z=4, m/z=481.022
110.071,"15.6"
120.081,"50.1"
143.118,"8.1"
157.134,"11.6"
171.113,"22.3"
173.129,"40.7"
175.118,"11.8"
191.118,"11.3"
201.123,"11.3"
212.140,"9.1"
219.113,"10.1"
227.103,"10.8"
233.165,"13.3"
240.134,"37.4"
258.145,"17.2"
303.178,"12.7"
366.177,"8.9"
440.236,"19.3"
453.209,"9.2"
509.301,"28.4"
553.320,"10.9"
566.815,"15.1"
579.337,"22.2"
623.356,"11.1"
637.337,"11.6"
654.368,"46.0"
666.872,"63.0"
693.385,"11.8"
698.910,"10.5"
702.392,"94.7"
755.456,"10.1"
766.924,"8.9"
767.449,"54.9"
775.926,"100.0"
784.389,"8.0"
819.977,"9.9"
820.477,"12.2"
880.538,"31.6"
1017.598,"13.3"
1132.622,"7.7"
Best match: IGSLFASLDHLITLHQR (prob. 99%)
Molecular formula: C87H141N25O24
Share of listed intensity explained: 87%
Species: Akkermansia muciniphila
Peaks accounted for:
110.071,"15.6" = Imm-H
120.081,"50.1" = Imm-F
143.118,"8.1" = a2
157.134,"11.6" = unassigned
171.113,"22.3" = b2
173.129,"40.7" = SL-CO internal
175.118,"11.8" = y1
191.118,"11.3" = FA-CO internal
201.123,"11.3" = SL internal
212.140,"9.1" = unassigned
219.113,"10.1" = FA internal
227.103,"10.8" = unassigned
233.165,"13.3" = unassigned
240.134,"37.4" = b3-H2O
258.145,"17.2" = b3
303.178,"12.7" = y2
366.177,"8.9" = LDH internal
440.236,"19.3" = y3
453.209,"9.2" = SLDH internal
509.301,"28.4" = y8++
553.320,"10.9" = y4
566.815,"15.1" = y9++
579.337,"22.2" = unassigned
623.356,"11.1" = y10++
637.337,"11.6" = y5-NH3
654.368,"46.0" = y5
666.872,"63.0" = y11++
693.385,"11.8" = y12-H2O++
698.910,"10.5" = unassigned
702.392,"94.7" = y12++
755.456,"10.1" = unassigned
766.924,"8.9" = y13-H2O++
767.449,"54.9" = y6
775.926,"100.0" = y13++
784.389,"8.0" = unassigned
819.977,"9.9" = unassigned
820.477,"12.2" = unassigned
880.538,"31.6" = y7
1017.598,"13.3" = y8
1132.622,"7.7" = y9

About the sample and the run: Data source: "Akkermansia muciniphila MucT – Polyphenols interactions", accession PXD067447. Derived from Akkermansia muciniphila ATCC BAA-835. The sample: strain: MucT (ATCC BAA-835); material: cells; medium: basal medium; treatment: vehicle control; time: 12 h. Digest: trypsin. For these measurements the instrument was Orbitrap Exploris 480 and fragmentation was done by HCD.